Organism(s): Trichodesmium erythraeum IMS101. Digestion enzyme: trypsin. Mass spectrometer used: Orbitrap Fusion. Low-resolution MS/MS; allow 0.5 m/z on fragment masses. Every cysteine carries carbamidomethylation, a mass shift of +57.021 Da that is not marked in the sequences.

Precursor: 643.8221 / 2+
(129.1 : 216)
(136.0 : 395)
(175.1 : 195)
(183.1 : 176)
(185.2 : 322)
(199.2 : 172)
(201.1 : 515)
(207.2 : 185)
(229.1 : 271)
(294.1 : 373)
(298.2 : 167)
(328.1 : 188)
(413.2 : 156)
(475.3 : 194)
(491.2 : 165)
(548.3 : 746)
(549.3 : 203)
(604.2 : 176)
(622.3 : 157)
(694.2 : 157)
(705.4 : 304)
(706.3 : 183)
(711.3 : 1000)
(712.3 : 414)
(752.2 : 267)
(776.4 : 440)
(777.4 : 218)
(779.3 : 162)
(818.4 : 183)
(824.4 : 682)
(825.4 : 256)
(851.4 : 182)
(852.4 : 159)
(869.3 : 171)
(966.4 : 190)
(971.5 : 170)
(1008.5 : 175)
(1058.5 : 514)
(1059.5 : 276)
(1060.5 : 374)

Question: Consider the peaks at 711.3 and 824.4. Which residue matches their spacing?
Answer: Gap 113.1: leucine or isoleucine (L/I), residue mass 113.1.

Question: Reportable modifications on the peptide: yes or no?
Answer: Negative.

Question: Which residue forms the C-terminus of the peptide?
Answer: Arginine, symbol R.

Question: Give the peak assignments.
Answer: 175.1 is y1; 491.2 is y4; 548.3 is y5; 711.3 is y6; 824.4 is y7; 413.2 is y7^2+; 971.5 is y8; 1058.5 is y9; 229.1 is b2; 694.2 is y6-NH3; 298.2 is b3-H2O; 966.4 is b9-H2O; 201.1 is a2; 136.0 is imm(Y); 549.3 is y5 13C; 712.3 is y6 13C; 825.4 is y7 13C; 1059.5 is y9 13C

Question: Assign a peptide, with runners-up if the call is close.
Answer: EVSFLYGSTQR (99%)